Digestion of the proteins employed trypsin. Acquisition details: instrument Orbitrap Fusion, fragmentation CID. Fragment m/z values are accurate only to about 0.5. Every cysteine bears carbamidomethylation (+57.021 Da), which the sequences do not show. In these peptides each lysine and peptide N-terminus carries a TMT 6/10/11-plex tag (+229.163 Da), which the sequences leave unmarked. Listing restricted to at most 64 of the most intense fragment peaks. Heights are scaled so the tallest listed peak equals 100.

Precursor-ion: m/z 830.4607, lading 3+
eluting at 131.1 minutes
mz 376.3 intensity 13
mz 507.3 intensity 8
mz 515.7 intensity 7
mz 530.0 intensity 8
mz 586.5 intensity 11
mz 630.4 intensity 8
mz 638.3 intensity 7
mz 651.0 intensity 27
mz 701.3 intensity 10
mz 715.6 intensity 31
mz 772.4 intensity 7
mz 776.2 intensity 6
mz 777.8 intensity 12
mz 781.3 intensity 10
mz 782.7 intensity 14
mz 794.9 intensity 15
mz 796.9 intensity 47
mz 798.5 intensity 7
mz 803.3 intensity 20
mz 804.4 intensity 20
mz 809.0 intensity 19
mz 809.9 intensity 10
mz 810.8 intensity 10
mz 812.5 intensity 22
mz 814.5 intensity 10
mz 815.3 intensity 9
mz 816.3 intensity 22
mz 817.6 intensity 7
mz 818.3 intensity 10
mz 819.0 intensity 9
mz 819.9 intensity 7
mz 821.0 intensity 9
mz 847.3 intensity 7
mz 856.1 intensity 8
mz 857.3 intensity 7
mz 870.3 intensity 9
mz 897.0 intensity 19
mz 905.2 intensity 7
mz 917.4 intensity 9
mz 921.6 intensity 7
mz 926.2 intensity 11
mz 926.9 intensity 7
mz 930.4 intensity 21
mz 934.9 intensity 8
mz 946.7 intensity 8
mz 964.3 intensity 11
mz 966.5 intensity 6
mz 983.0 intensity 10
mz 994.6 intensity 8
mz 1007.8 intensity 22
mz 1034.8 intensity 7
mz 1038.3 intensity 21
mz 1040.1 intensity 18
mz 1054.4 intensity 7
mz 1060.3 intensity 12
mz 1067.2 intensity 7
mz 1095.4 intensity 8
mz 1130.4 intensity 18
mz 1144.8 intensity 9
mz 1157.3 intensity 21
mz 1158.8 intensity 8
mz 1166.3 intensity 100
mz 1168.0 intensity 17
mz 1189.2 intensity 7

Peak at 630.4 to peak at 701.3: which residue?
With a residue mass of 71.0, alanine (A) matches the gap of 70.9.

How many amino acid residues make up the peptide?
The peptide has 16 residues.

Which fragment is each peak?
376.3 is y1 +K; 507.3 is y2 +M; 638.3 is y3 +M; 1060.3 is y7; 930.4 is y12++; 630.4 is b4; 701.3 is b5 +A; 530.0 is b6++ +K; 651.0 is b8++ +LE; 715.6 is b9++ +E; 796.9 is b10++ +Y; 847.3 is b11++ +T; 921.6 is y12-H2O++; 917.4 is b13-H2O++; 983.0 is b14-H2O++; 586.5 is b7++ or y8-H2O++

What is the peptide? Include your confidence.
AISEAKLEEYTGTMMK
Assignment confidence: confident, 99%

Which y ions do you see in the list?
y1, y2, y3, y7 and y12.

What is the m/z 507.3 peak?
Assignment for m/z 507.3: y2, i.e. the last 2 residues (MK), charge 1+.

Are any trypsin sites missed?
The count is 1, after K6.

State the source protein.
Secretagogin (SCGN, O76038), residues 144 to 159.